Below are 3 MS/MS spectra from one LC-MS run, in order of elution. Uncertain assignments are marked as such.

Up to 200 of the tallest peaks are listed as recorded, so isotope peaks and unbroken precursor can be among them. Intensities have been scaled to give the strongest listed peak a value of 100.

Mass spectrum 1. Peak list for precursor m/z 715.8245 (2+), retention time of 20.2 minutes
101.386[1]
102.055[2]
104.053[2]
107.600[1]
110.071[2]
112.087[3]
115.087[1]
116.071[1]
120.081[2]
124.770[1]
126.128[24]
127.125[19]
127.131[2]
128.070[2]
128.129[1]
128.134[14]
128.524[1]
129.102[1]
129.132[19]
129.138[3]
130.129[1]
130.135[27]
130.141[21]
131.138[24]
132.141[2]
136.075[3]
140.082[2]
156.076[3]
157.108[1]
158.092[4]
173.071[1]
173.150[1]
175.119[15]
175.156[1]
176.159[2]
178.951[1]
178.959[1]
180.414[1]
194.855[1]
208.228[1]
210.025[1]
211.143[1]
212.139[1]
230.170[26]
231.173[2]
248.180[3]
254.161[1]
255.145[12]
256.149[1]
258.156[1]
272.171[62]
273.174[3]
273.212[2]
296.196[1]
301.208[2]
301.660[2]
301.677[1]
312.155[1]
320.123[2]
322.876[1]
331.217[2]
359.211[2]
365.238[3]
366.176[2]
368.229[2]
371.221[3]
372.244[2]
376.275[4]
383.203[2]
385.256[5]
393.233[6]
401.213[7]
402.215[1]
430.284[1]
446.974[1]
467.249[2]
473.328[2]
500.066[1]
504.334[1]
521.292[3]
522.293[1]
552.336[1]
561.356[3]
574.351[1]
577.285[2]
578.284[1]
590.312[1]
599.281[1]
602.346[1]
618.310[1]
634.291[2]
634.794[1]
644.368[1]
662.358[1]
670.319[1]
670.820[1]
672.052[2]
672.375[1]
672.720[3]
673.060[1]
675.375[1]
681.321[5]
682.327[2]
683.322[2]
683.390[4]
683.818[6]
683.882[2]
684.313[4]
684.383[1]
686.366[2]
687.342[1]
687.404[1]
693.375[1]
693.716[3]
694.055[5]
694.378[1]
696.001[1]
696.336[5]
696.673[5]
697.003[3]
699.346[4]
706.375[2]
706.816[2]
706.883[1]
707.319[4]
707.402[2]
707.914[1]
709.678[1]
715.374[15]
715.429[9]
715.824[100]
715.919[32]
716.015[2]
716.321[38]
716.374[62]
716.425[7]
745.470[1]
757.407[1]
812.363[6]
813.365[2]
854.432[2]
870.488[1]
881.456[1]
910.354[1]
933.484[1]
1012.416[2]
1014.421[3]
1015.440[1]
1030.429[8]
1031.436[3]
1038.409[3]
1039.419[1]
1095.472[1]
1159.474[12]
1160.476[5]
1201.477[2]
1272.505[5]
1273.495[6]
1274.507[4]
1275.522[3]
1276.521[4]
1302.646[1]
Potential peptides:
* [TMT6plex]-YQC[Carbamidomethyl]MW[Dioxidation]EPR 0.90
Peaks accounted for: precursor++ (715.82), y2 (272.17), precursor++ M+1 (716.32), reporter (130.14), tag ion (230.17), reporter (126.13), reporter (131.14), reporter (130.14), reporter (129.13), reporter (127.13), y1 (175.12), reporter (128.13), b6 (1159.47), y2-NH3 (255.15), b5 (1030.43), y3 (401.21), b1 (393.23), b4 (812.36), b6 M+1 (1160.48), b3 (681.32), precursor-H2O++ M+1 (707.32), y1-NH3 (158.09), b2 (521.29), immonium Y (136.08), b5 M+1 (1031.44), y2 M+1 (273.17), reporter (129.14), a1 (365.24), y7 (1038.41), immonium R-NH3 (112.09), precursor-H2O++ (706.82), reporter (127.13), b3 M+1 (682.33), b4 M+1 (813.37), b5-H2O (1012.42), reporter M+1 (132.14), immonium M (104.05), tag ion M+1 (231.17), immonium E (102.06), y3-H2O (383.20), y2-H2O (254.16), y1-H2O (157.11), y6 (910.35), y7 M+1 (1039.42), y3 M+1 (402.22), b2 M+1 (522.29), reporter (128.13), y2-NH3 M+1 (256.15), reporter (130.13)

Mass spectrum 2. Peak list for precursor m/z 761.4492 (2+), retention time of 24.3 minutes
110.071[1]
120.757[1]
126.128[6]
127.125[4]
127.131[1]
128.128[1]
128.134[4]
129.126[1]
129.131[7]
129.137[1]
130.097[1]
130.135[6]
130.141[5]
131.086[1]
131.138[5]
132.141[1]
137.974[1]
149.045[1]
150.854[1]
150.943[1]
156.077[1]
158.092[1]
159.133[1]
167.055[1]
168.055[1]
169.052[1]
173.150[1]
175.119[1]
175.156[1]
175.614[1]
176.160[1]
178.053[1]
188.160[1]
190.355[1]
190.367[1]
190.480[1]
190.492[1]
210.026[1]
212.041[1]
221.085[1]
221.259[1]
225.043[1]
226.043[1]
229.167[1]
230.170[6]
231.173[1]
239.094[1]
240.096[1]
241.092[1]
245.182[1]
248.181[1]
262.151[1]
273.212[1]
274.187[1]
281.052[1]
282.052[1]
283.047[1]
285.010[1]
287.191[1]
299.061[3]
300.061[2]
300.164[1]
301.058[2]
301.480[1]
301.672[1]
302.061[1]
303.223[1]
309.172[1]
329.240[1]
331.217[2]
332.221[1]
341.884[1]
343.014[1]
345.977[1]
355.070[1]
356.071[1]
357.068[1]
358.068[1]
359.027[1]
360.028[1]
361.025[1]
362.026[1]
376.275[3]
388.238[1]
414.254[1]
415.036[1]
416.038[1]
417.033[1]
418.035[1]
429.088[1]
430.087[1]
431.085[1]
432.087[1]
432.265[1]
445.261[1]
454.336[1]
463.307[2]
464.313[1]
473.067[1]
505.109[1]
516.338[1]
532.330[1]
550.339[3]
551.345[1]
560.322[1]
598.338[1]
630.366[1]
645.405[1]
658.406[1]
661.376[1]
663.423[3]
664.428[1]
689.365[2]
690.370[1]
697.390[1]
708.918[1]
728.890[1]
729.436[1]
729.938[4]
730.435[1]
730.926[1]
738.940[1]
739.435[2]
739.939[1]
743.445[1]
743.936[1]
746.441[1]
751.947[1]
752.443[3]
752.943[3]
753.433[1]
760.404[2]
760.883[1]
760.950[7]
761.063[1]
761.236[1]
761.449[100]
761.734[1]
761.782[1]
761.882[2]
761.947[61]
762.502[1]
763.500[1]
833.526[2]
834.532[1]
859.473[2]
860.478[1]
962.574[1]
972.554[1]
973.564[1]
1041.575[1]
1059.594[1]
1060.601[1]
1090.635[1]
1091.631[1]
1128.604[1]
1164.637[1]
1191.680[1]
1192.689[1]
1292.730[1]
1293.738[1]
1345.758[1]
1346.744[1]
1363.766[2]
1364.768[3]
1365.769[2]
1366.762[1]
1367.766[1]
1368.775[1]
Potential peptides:
* [TMT6plex]-TTQEAVLSSK[TMT6plex] 0.99
Peaks accounted for: precursor++ (761.45), reporter (129.13), reporter (130.14), reporter (126.13), tag ion (230.17), reporter (130.14), reporter (131.14), reporter (127.13), reporter (128.13), precursor-H2O++ (752.44), y3 (550.34), precursor-H2O++ M+1 (752.94), y4 (663.42), y1 (376.28), b1 (331.22), b6 (859.47), b4 (689.37), y2 (463.31), y6 (833.53), b2 (432.27), b7 (972.55), b3 (560.32), y7 (962.57), y9 (1191.68), y8 (1090.64), b4 M+1 (690.37), b6 M+1 (860.48), reporter (128.13), b8 (1059.59), b7 M+1 (973.56), a1 (303.22), y6 M+1 (834.53), reporter (129.14), y3 M+1 (551.35), y4 M+1 (664.43), y9 M+1 (1192.69), tag ion M+1 (231.17), reporter (127.13), b8-H2O (1041.58), b8 M+1 (1060.60), a3 (532.33), reporter (129.13), y8 M+1 (1091.63), b1 M+1 (332.22), y2 M+1 (464.31), b2-H2O (414.25), b9-H2O (1128.60), reporter M+1 (132.14), y4-H2O (645.41)

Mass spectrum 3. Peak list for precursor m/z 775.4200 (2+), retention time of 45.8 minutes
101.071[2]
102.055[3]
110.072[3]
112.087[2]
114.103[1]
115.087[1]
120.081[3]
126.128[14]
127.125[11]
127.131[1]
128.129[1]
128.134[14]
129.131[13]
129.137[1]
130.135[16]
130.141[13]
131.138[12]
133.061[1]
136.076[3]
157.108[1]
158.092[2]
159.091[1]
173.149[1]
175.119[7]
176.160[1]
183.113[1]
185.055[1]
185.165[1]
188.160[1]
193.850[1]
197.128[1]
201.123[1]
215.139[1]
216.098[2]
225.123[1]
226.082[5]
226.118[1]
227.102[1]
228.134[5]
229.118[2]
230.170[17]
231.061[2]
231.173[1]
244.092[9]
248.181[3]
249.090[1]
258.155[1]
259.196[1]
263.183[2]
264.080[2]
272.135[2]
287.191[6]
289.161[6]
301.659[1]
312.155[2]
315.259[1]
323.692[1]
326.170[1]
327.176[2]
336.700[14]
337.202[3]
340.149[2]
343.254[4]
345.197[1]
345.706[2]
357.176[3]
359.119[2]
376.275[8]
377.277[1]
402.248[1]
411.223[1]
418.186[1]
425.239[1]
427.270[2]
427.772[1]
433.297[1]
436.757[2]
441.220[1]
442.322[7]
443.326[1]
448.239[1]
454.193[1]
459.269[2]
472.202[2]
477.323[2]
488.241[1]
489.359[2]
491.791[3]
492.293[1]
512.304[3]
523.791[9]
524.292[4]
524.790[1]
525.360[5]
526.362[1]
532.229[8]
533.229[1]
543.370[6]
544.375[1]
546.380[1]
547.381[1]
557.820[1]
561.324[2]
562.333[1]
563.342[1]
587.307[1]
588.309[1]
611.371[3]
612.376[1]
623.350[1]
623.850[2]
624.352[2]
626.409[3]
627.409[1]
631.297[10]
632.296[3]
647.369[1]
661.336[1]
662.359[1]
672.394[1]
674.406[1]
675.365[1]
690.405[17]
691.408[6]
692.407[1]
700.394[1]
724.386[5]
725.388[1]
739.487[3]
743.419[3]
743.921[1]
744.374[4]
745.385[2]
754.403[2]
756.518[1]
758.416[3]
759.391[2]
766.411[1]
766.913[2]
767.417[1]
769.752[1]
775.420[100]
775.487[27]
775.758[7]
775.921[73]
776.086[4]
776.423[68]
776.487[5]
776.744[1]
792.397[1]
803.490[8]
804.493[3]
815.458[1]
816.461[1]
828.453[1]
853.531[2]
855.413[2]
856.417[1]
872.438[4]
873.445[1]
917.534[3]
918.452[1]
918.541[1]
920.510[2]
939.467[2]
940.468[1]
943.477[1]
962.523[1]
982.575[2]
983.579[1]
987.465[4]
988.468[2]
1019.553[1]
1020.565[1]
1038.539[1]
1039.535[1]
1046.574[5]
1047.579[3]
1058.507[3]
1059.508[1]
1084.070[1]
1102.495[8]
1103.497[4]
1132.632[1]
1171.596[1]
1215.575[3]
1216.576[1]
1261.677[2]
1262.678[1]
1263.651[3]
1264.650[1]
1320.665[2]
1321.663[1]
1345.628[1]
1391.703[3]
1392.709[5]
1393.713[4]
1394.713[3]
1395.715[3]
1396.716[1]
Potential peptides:
* [TMT6plex]-GPGAVFGFGLEGGR 0.80
Peaks accounted for: precursor++ (775.42), precursor++ M+1 (775.92), precursor++ M+2 (776.42), tag ion (230.17), reporter (130.14), reporter (128.13), reporter (126.13), reporter (129.13), reporter (130.14), reporter (131.14), reporter (127.13), y1 (175.12), y3 (289.16), b1 (287.19), y13 (1263.65), immonium F (120.08), immonium E (102.06), b4 (512.30), b5 (611.37), y1-NH3 (158.09), y9 (939.47), immonium R-NH3 (112.09), b11 (1261.68), precursor-NH3++ (766.91), y3-NH3 (272.14), y8 (792.40), b8 (962.52), a1 (259.20), reporter (127.13), b7 (815.46), reporter (129.14), y9 M+1 (940.47), y13 M+1 (1264.65), precursor-H2O++ (766.41), b7 M+1 (816.46), reporter (128.13), b9 (1019.55), precursor-NH3++ M+1 (767.42), b9 M+1 (1020.57), b5 M+1 (612.38), tag ion M+1 (231.17), y1-H2O (157.11), y10 (1038.54), b11 M+1 (1262.68), b10 (1132.63)

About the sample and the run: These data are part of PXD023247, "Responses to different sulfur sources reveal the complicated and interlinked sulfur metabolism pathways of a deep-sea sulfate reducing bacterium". The sample comes from Oceanidesulfovibrio marinus. The sample: run type: fraction series; strain: CS1; material: cells. Digestion was done with trypsin. These are HCD spectra acquired on Q Exactive Plus.